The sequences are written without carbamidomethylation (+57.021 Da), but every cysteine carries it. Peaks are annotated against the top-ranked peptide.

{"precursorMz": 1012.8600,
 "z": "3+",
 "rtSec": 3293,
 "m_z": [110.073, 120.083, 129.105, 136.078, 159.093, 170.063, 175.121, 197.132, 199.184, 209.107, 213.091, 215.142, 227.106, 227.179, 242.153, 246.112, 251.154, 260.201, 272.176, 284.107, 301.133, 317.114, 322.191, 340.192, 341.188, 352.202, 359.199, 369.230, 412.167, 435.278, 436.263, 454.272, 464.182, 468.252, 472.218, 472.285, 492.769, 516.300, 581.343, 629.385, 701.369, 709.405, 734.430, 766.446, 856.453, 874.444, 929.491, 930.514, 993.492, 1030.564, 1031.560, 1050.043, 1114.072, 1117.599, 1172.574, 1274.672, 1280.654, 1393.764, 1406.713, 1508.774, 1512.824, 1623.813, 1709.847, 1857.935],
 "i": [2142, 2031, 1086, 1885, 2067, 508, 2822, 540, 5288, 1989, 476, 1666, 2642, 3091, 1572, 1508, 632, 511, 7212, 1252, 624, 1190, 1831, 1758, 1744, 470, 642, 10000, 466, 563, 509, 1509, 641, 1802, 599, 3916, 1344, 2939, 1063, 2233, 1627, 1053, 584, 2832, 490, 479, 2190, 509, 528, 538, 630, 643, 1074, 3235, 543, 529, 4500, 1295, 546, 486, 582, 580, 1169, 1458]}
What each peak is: 175.121 is y1, 272.176 is y2, 369.230 is y3, 516.300 is y4, 629.385 is y5, 766.446 is y6, 1030.564 is y8, 1117.599 is y9, 1280.654 is y10, 1508.774 is y12, 1709.847 is y14, 227.179 is b2, 472.285 is b5, 352.202 is y3-NH3, 454.272 is b5-H2O, 199.184 is a2, 197.132 is int. LT-H2O, 215.142 is int. LT, 227.106 is int. PE, 242.153 is int. LQ, 246.112 is int. TGS, 251.154 is int. HL, 301.133 is int. YH, 317.114 is int. SND, 340.192 is int. PEL, 359.199 is int. LTGS, 464.182 is int. FSND, 468.252 is int. PELQ, 110.073 is immonium H, 120.083 is immonium F, 136.078 is immonium Y, 1031.560 is y8 isotope
Possible sequences:
1) LLTGSPELQLQFSNDIYSTYHLFPPR	secure
Calculated mass: 3035.5393 Da; Error: +6.2 ppm; Taxon: Homo sapiens; Neutral mass: 3035.558 Da

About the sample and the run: This sample is of Homo sapiens origin. Fragment ions were generated by HCD.